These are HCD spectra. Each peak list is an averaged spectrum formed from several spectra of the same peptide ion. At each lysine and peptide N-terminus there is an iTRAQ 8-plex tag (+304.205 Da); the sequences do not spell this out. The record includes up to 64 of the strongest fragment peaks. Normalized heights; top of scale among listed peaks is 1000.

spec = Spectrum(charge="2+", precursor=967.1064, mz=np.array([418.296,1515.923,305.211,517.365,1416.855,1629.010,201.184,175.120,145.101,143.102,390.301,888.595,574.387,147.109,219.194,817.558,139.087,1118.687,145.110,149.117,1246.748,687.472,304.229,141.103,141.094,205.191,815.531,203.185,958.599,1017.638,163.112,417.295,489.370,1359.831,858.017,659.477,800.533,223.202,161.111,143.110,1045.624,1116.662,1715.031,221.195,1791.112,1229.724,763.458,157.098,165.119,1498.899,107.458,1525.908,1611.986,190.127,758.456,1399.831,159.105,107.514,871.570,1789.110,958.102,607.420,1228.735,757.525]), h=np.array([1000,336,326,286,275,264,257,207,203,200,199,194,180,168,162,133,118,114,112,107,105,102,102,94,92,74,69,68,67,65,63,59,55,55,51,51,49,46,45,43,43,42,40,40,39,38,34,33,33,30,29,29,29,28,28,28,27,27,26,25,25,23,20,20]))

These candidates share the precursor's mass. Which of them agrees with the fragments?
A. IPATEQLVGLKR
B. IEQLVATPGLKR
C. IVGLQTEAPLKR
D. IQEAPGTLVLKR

C, namely IVGLQTEAPLKR. Matches among the b and y ions: 6 for A, 6 for B, 18 for C and 6 for D.

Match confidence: 99%
Interpreted peaks: 418.296 b1, 1515.923 y11, 305.211 tag ion, 517.365 b2, 1416.855 y10, 175.120 y1, 390.301 a1, 888.595 y5, 574.387 b3, 817.558 y4, 1118.687 y7, 1246.748 y8, 687.472 b4, 815.531 b5, 958.599 precursor-NH3++, 1017.638 y6, 489.370 a2, 1359.831 y9, 659.477 a4, 800.533 y4-NH3, 1045.624 b7, 1116.662 b8, 1229.724 y8-NH3, 157.098 internal VG, 1498.899 y11-NH3, 758.456 y11++, 1399.831 y10-NH3, 871.570 y5-NH3, 958.102 precursor-H2O++, 607.420 y2, 1228.735 y8-H2O